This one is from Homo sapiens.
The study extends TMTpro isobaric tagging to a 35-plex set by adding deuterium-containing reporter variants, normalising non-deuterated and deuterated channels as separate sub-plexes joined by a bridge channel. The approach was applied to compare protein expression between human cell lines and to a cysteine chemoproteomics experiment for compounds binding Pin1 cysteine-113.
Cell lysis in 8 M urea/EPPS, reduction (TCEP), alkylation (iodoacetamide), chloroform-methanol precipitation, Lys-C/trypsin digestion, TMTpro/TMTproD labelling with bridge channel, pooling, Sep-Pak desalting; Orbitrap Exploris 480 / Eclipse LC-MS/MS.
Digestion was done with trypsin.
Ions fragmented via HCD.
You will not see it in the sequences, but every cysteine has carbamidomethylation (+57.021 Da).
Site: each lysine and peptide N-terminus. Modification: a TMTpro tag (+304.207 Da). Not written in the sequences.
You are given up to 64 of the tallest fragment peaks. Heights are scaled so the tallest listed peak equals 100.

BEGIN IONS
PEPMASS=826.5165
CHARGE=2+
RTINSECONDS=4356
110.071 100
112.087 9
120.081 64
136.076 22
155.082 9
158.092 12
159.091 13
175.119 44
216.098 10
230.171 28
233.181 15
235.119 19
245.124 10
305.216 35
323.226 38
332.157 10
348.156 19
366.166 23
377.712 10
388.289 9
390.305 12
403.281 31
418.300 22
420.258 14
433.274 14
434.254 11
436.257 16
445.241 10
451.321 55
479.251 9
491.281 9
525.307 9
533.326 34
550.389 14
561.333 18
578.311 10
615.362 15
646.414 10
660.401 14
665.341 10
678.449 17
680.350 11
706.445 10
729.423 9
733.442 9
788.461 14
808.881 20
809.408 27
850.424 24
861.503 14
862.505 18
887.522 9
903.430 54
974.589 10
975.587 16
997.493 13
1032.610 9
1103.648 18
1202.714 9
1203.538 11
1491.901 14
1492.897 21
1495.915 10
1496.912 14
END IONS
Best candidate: LDLSQLGAVK
ID confidence: 0.99
PTMs: only the fixed ones
Formula: C62[13C]14H132N14[15N]4O21
Calculated monoisotopic mass: 1651.0166 Da
Share of listed intensity explained: 19%
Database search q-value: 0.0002
Protein's organism: Homo sapiens
Residues the ladder does not order: G7-A8
Fragment matches: y1 451.321, y2 550.389, y4 678.449, b1 418.300, b2 533.326, b3 646.414, b4 733.442, b5 861.503, b6 974.589, a1 390.305, tag ion 305.216